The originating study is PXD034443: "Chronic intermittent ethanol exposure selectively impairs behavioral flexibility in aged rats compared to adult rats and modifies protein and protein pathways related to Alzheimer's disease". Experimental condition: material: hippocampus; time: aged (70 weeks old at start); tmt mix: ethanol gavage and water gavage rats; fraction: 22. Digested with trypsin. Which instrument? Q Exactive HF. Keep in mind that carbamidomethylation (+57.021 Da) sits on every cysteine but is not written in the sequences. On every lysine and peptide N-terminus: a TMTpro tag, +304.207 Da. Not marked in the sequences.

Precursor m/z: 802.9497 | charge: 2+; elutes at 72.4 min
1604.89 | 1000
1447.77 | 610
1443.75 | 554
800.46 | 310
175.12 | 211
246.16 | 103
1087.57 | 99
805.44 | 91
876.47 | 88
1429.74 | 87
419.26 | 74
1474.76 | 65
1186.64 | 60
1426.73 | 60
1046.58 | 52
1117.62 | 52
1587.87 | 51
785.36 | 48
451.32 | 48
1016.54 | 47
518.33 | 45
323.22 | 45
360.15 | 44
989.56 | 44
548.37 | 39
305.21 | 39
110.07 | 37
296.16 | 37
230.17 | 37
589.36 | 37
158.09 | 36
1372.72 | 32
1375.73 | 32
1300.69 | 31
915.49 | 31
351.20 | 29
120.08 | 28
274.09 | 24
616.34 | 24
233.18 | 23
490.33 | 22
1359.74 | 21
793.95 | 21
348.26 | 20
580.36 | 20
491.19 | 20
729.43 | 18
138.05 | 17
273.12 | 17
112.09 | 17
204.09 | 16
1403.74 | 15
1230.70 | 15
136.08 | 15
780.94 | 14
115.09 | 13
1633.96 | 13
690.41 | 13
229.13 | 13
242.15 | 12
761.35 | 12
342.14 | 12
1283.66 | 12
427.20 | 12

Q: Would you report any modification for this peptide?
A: None to report.

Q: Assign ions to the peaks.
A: y1 = 175.12 | y2 = 246.16 | y6 = 616.34 | y7 = 729.43 | y8 = 800.46 | y9 = 915.49 | y10 = 1016.54 | y11 = 1087.57 | y12 = 1186.64 | b1 = 419.26 | b2 = 518.33 | b3 = 589.36 | b4 = 690.41 | b5 = 805.44 | b6 = 876.47 | b7 = 989.56 | b8 = 1046.58 | b9 = 1117.62 | b10 = 1230.70 | b11 = 1359.74 | y1-NH3 = 158.09 | y2-NH3 = 229.13 | a2 = 490.33 | parent-H2O++ = 793.95 | parent = 1604.89 | int(ALG) = 242.15 | imm. R-NH3 = 112.09 | cleaved tag = 305.21

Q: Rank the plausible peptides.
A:
- NVATDALGALEAR - secure, 99%

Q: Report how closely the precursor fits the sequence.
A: Against the calculated m/z of 802.9500, the error is -0.4 ppm.

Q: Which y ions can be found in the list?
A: y1, y2, y6, y7, y8, y9, y10, y11 and y12.

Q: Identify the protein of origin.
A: Receptor expression-enhancing protein 6 (Reep6, Q5XI60), residues 16 to 28.

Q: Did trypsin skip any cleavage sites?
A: It has none.